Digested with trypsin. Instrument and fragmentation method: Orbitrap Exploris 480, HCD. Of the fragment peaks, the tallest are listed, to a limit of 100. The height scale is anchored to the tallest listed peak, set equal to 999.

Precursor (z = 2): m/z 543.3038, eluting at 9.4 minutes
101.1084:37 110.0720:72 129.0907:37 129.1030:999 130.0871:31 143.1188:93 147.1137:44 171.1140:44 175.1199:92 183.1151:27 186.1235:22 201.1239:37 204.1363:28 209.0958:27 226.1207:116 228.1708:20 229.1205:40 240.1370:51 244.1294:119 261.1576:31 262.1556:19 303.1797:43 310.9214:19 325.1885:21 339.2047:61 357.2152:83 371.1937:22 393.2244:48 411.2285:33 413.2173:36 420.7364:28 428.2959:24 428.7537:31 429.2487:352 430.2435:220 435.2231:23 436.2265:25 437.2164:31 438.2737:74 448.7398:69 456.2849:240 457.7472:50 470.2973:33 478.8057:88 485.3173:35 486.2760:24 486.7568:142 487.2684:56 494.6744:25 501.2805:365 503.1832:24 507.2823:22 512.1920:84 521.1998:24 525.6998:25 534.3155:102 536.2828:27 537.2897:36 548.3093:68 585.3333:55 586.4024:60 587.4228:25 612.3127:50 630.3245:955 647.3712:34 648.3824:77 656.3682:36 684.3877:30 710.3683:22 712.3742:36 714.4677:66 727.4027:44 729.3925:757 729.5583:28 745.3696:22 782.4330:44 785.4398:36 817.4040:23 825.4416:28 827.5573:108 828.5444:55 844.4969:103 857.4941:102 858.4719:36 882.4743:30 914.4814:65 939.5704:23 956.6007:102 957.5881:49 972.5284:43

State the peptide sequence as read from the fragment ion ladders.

A precursor at m/z 543.3038 with charge 2+ means a neutral mass of 1084.593 Da.

y ladder as read from the C-terminus, with water plus a proton (19.018) as the base:
y1 175.1199: +156.1021 = R
y2 262.1556: +87.0357 = S
y4 430.2435: +168.0879 = a gap (could be A + P, in either order)
y5 501.2805: +71.0370 = A
y6 630.3245: +129.0440 = E
y7 729.3925: +99.0680 = V
y8 857.4941: +128.1016 = K
y9 972.5284: +115.0343 = D
Mass difference, last y ion to MH+: 113.07 = L/I

b ions read from the N-terminal end; the starting point is a proton (1.007):
b2 229.1205: +228.1132 = a gap (could be D + L/I, or E + V, or M + P, in either order)
b3 357.2152: +128.0947 = K
b4 456.2849: +99.0697 = V
b5 585.3333: +129.0484 = E
b6 656.3682: +71.0349 = A

Partial sequence: LDKVEA<gap 168.0879>SR. Leu and Ile weigh the same, so both are written L.

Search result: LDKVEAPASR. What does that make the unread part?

168.0879 Da is PA, whose residues add up to 168.090.
The peptide's calculated mass is 1084.588 Da.

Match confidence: high
Marked peaks:
immonium K: 101.1084
y1: 175.1199
a2: 201.1239
int KV: 228.1708
b2: 229.1205
int APA: 240.1370
int DK: 244.1294
y2: 262.1556
b3-H2O: 339.2047
b3: 357.2152
y4-NH3: 413.2173
y8-NH3++: 420.7364
y8++: 429.2487
y4: 430.2435
b4-H2O: 438.2737
b4: 456.2849
y9++: 486.7568
y5: 501.2805
b5: 585.3333
y6-H2O: 612.3127
y6: 630.3245
b6: 656.3682
y7-NH3: 712.3742
y7: 729.3925
y8: 857.4941
y9: 972.5284